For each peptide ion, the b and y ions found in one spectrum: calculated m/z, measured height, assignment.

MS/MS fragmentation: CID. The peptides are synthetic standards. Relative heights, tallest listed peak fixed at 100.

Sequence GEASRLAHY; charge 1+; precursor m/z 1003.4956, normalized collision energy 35
319.140 4 y2+
390.177 2 y3+
501.242 12 b5+
503.261 4 y4+
614.326 4 b6+
659.362 3 y5+
685.363 8 b7+
746.394 3 y6+
817.432 100 y7+
822.422 75 b8+

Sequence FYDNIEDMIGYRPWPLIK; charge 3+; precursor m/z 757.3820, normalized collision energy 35
311.139 4 b2+
426.166 3 b3+
455.287 2 y7++
536.819 1 y8++
540.209 2 b4+
565.329 7 y9++
621.872 4 y10++
653.293 7 b5+
687.392 7 y11++
744.905 10 y12++
809.427 71 y13++
865.969 14 y14++
922.990 20 y15++
980.503 100 y16++
1062.035 10 y17++

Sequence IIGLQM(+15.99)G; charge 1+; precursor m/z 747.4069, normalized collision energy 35
223.075 6 y2+
227.175 3 b2+
284.197 11 b3+
351.133 62 y3+
397.281 16 b4+
464.217 17 y4+
521.239 100 y5+
525.340 83 b5+
634.323 16 y6+
672.375 72 b6+

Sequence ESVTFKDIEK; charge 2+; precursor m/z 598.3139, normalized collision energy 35
276.155 11 y2+
389.239 89 y3+
390.219 11 y6++
440.742 22 y7++
490.277 56 y8++
504.266 44 y4+
533.793 78 y9++
632.361 44 y5+
779.430 67 y6+
807.388 67 b7+
880.477 100 y7+
920.472 22 b8+
979.546 11 y8+
1049.515 33 b9+

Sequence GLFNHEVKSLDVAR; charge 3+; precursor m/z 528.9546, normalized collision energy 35
171.113 4 b2+
173.116 4 y3++
175.119 3 y1+
246.156 3 y2+
318.181 3 b3+
330.687 1 y6++
345.224 25 y3+
394.735 13 y7++
399.201 2 b7++
432.224 1 b4+
444.269 37 y8++
460.251 38 y4+
463.248 8 b8++
506.764 8 b9++
508.790 5 y9++
563.306 9 b10++
569.283 5 b5+
573.336 18 y5+
577.320 16 y10++
620.820 19 b11++
634.341 32 y11++
660.367 58 y6+
670.354 4 b12++
698.326 28 b6+
705.872 1 b13++
707.875 100 y12++
788.462 5 y7+
797.394 35 b7+
887.531 2 y8+
925.489 7 b8+
1016.573 1 y9+

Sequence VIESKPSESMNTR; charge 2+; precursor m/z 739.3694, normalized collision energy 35
342.202 3 b3+
371.211 1 b7++
429.234 4 b4+
461.208 2 y8++
525.256 3 y9++
557.329 5 b5+
568.772 13 y10++
608.282 7 y5+
633.293 11 y11++
654.382 2 b6+
689.835 4 y12++
824.357 3 y7+
870.457 3 b8+
921.409 100 y8+
1049.504 3 y9+
1136.536 4 y10+
1265.579 3 y11+
1303.620 1 b12+

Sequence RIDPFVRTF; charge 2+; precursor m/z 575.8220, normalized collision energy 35
270.192 2 b2+
385.219 88 b3+
442.759 5 b7++
493.283 9 b8++
629.341 2 b5+
728.409 2 b6+
766.425 100 y6+
881.452 1 y7+
884.510 2 b7+
994.536 1 y8+

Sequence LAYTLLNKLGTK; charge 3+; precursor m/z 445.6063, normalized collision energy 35
185.128 4 b2+
494.314 4 y9++
575.845 100 y10++
611.364 12 y11++